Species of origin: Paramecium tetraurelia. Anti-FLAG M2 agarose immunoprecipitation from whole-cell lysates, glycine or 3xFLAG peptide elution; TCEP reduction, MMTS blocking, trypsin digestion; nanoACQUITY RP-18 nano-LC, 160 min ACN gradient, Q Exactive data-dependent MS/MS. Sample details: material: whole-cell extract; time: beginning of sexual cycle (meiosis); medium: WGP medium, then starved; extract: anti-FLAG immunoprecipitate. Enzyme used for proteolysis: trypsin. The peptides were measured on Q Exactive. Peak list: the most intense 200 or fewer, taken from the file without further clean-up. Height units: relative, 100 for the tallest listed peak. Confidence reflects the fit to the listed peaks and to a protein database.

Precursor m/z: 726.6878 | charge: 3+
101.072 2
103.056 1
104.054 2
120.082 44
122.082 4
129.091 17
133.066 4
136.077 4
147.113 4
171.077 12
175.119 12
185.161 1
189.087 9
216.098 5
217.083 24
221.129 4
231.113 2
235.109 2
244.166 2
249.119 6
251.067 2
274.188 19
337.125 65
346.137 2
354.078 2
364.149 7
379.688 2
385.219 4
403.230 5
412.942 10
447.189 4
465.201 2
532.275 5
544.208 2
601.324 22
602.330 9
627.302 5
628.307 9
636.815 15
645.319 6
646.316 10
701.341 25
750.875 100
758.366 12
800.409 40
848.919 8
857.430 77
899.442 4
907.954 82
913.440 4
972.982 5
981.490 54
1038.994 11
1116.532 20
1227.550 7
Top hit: TDFTNVVERPNFPEEEVR
Estimated confidence: near certain, 99%
Calculated monoisotopic mass: 2177.0389 Da
Mass error: +1.2 ppm
Share of listed intensity explained: 74%
Annotated peaks:
y1: 175.119
y2: 274.188
y3: 403.230
y4: 532.275
y6: 758.366
y6²⁺: 379.688
y9: 1116.532
y10²⁺: 636.815
y11²⁺: 701.341
y12²⁺: 750.875
y13²⁺: 800.409
y14²⁺: 857.430
y15²⁺: 907.954
y16²⁺: 981.490
y17²⁺: 1038.994
b2: 217.083
b3: 364.149
b4: 465.201
y3-H2O: 385.219
y14-NH3²⁺: 848.919
y15-NH3²⁺: 899.442
y16-NH3²⁺: 972.982
b3-H2O: 346.137
b4-H2O: 447.189
b11-H2O²⁺: 628.307
a2: 189.087
int(TN): 216.098
imm(F): 120.082